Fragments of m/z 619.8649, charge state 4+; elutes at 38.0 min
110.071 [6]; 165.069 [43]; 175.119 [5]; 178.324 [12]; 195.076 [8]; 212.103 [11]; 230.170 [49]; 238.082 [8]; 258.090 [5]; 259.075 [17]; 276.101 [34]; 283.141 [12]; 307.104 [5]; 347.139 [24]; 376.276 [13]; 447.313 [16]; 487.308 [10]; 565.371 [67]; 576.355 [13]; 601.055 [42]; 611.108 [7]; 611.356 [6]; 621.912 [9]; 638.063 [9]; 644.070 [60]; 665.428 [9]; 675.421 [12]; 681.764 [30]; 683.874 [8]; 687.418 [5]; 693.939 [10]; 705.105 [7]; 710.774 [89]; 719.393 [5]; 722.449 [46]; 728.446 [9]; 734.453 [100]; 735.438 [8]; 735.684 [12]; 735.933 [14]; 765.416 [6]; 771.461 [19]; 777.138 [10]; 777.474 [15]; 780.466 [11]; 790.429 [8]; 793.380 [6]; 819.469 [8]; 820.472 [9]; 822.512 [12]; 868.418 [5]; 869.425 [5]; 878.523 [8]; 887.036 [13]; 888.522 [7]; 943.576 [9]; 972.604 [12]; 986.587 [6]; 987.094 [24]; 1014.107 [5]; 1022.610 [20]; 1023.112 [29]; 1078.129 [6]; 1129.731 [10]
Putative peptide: M[+15.9949]QASIEK[+229.1629]GGSLPK[+229.1629]VEAK[+229.1629] - 0.99
Modifications: oxidation on M1, a TMT 6/10/11-plex tag on K7, a TMT 6/10/11-plex tag on K13 and a TMT 6/10/11-plex tag on K17; Elemental formula: C100[13C]12H193N24[15N]3O32S; Monoisotopic mass: 2475.4339 Da; Error: -1.4 ppm; Explained intensity: 64%; Observed mass: 2475.430 Da
Annotation: b(2)-CH4SO at 212.10, tag ion at 230.17, b(2)-H2O at 258.09, b(2)-NH3 at 259.08, b(2) at 276.10, b(3)-CH4SO at 283.14, b(3) at 347.14, y(1) at 376.28, y(2) at 447.31, internal EK[+229.1629] at 487.31, y(6) 2+ at 565.37, y(3) at 576.36, y(11) 3+ at 601.06, y(7) 2+ at 621.91, y(12) 3+ at 644.07, y(8) 2+ at 665.43, y(4) at 675.42, y(13) 3+ at 681.76, y(9) 2+ at 693.94, y(14) 3+ at 710.77, y(10) 2+ at 722.45, y(15) 3+ at 734.45, y(16) 3+ at 777.14, y(16) 3+ isotope at 777.47, y(6) at 1129.73

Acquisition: Source organism: Homo sapiens. Sample conditions: material: cultured cells. Digested with trypsin. The instrument was Orbitrap Fusion Lumos, and the fragmentation method was HCD.